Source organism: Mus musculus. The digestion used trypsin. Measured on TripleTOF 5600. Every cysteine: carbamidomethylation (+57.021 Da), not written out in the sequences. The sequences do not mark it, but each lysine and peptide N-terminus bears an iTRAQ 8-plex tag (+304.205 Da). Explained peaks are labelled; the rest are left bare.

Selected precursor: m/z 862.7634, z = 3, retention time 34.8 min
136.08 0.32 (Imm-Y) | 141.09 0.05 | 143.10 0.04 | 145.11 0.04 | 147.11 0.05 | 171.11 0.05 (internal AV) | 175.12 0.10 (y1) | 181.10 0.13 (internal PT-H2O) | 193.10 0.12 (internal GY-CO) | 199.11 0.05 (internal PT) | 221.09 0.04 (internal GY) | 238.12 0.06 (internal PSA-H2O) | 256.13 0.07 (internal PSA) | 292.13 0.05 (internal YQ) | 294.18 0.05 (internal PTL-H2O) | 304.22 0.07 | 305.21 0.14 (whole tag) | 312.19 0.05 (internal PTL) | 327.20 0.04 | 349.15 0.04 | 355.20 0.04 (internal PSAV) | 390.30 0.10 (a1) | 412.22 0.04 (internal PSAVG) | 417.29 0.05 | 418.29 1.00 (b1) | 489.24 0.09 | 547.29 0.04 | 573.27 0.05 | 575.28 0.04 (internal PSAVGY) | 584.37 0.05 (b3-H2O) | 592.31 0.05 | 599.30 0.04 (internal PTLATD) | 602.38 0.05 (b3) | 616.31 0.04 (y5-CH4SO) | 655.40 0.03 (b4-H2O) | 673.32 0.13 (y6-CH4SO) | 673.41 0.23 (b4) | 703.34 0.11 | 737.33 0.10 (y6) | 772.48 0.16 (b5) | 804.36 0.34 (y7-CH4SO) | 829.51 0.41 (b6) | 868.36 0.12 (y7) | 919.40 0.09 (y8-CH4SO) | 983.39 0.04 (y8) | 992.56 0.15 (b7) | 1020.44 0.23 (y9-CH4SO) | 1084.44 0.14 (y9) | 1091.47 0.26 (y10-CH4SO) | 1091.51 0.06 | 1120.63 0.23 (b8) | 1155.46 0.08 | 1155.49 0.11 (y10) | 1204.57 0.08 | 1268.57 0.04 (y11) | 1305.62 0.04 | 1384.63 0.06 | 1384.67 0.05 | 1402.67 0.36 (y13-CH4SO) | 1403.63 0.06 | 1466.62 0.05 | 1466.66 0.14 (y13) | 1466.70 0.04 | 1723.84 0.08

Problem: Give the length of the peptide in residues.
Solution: 21 residues long.

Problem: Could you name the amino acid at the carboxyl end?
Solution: Arginine (R)

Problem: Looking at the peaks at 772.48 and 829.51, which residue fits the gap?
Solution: The gap equals 57.03 and corresponds to glycine (G), which has a residue mass of 57.02.

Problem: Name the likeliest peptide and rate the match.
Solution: IPSAVGYQPTLATDMGTM[Oxidation]QER
Confidence: 95%

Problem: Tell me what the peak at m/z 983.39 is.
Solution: The ion y8 accounts for m/z 983.39: the last 8 residues (DMGTMQER), charge 1+.

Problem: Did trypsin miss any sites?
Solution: No missed sites.

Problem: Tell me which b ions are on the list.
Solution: b1, b3, b4, b5, b6, b7 and b8.